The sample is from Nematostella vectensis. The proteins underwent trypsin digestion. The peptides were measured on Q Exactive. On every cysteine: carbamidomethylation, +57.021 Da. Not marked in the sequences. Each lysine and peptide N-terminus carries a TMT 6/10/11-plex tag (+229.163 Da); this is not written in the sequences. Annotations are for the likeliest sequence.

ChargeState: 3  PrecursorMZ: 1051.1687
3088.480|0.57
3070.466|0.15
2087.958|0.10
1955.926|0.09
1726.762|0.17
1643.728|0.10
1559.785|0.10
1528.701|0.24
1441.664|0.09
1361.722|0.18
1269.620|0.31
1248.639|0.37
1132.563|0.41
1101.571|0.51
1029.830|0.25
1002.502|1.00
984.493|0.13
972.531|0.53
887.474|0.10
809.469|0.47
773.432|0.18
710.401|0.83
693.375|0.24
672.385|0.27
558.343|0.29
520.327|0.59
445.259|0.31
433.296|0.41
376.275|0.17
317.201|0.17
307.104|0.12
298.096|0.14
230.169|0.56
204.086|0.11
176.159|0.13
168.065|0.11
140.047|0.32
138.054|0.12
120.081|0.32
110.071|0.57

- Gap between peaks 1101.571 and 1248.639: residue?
  It works out to 147.068, which fits phenylalanine (F) (residue mass 147.068).

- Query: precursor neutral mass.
  Applying (m/z − 1.00728) × 3 yields 3150.484 Da.

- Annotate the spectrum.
  b7 1002.50; y4 710.40; y3 520.33; Imm-H 110.07; cleaved tag 230.17; y6 972.53; b8 1101.57; y5 809.47; y7 1132.56; y2 433.30; b9 1248.64; Imm-F 120.08; y8 1269.62; b2 445.26; b3 558.34; b4 672.39; precursor-64^3 1029.83; y4-17 693.38; y11 1528.70; b5 773.43; b10 1361.72; b1 317.20; y1 376.28; y13-64 1726.76; internal-HC 298.10; b7-18 984.49; b6 887.47; y12 1643.73; b12-64 1559.79; b16-64 1955.93; y10 1441.66

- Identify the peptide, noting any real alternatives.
  SQLNTNDVFIM[Oxidation]DSGDHCYVW[Trp->Kynurenin]SGK [probable]